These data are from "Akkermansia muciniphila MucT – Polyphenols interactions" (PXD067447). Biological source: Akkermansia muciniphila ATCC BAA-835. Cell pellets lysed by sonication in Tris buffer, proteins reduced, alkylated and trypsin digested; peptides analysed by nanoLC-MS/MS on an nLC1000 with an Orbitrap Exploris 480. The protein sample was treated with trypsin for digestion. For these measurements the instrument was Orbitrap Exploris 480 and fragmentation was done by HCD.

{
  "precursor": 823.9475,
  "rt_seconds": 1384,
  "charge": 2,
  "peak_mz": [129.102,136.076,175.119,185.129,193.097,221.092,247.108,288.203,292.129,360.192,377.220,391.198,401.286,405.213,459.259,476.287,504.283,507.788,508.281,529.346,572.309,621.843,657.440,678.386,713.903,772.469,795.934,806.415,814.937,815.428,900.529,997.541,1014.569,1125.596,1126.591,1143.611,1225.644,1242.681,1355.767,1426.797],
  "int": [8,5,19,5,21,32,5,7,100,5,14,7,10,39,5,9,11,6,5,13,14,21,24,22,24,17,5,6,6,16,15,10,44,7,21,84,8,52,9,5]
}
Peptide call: GYALVENQDKQLIR - confident
PTMs: none
Calculated mass: 1645.8788 Da
Precursor mass error: +1.0 ppm
Bonds covered: 12 of 13
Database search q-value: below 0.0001
Source protein: Exodeoxyribonuclease 7 large subunit (xseA, B2UMI1)
Residues: 413-426
Species: Akkermansia muciniphila
Neutral mass: 1645.880 Da
Labelled peaks:
mz,ion
175.119,y1
288.203,y2
401.286,y3
529.346,y4
657.440,y5
772.469,y6
900.529,y7
1014.569,y8
507.788,y8(2+)
1143.611,y9
572.309,y9(2+)
1242.681,y10
621.843,y10(2+)
1355.767,y11
678.386,y11(2+)
1426.797,y12
713.903,y12(2+)
221.092,b2
292.129,b3
405.213,b4
504.283,b5
997.541,y8-NH3
1125.596,y9-H2O
1126.591,y9-NH3
1225.644,y10-NH3
193.097,a2
377.220,a4
476.287,a5
814.937,parent-H2O(2+)
815.428,parent-NH3(2+)
185.129,internal AL
136.076,immonium Y